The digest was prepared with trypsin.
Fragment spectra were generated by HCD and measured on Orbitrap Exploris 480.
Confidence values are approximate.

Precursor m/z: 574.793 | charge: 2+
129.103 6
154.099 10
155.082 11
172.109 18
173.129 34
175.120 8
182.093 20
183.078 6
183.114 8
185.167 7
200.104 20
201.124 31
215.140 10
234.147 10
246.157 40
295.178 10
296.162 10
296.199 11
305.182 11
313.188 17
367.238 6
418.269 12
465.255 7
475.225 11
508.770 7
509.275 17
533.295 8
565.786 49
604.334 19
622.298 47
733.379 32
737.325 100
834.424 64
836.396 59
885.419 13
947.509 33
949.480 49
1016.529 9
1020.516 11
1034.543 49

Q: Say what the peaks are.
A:
* 172.11 = a2
* 175.12 = y1
* 182.09 = b2-H2O
* 183.08 = b2-NH3
* 200.10 = b2
* 246.16 = y2
* 295.18 = b3-H2O
* 296.16 = b3-NH3
* 313.19 = b3
* 475.23 = y4
* 509.28 = b5-H2O
* 565.79 = parent-H2O++
* 622.30 = y5
* 737.33 = y6
* 836.40 = y7
* 885.42 = b8-H2O
* 949.48 = y8
* 1020.52 = y9

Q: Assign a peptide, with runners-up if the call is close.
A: QALVDFNDAR
Chance of being right: 99%
Likely also present: ISLTEADLASK, 2+, precursor 574.32. Ions: b2 201.12, y2 234.15, y3 305.18, y4 418.27, y5 533.30, y6 604.33, y7 733.38, y8 834.42, y9 947.51, y10 1034.54